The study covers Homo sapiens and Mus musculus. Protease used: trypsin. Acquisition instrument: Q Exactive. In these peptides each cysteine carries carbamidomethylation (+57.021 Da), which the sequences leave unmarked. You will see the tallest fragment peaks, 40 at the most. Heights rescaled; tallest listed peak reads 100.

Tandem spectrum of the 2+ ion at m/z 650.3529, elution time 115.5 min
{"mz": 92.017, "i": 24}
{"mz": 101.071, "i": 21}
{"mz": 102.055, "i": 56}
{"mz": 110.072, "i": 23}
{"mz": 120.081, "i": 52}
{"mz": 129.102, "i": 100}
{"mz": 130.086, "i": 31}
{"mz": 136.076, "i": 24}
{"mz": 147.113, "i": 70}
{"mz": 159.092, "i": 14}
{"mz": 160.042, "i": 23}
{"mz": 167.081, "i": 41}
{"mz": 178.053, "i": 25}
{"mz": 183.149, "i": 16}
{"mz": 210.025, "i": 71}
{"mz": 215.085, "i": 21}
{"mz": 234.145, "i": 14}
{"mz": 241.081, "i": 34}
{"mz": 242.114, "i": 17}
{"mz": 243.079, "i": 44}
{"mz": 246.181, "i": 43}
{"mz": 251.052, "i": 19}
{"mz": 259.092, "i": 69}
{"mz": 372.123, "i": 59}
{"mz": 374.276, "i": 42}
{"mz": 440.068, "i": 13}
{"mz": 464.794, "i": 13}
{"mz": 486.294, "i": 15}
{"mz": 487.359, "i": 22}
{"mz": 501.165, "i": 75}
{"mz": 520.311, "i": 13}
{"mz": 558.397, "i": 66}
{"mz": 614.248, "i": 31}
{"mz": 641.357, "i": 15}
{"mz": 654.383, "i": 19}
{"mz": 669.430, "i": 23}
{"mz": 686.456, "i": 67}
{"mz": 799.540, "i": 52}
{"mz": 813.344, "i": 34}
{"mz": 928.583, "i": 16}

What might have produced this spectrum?
(pyro)-QMEELQALKVK [secure, 99%]

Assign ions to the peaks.
y1	147.113
y2	246.181
y3	374.276
y4	487.359
y5	558.397
y6	686.456
y7	799.540
y8	928.583
y8++	464.794
b2	243.079
b3	372.123
b4	501.165
b5	614.248
b7	813.344
y1-H2O	129.102
y1-NH3	130.086
y6-NH3	669.430
y9-H2O++	520.311
a2	215.085
int(EE-H2O)	241.081
int(EE)	259.092
imm(Q)	101.071
imm(E)	102.055

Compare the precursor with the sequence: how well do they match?
Expected m/z 650.3525; deviation +0.6 ppm.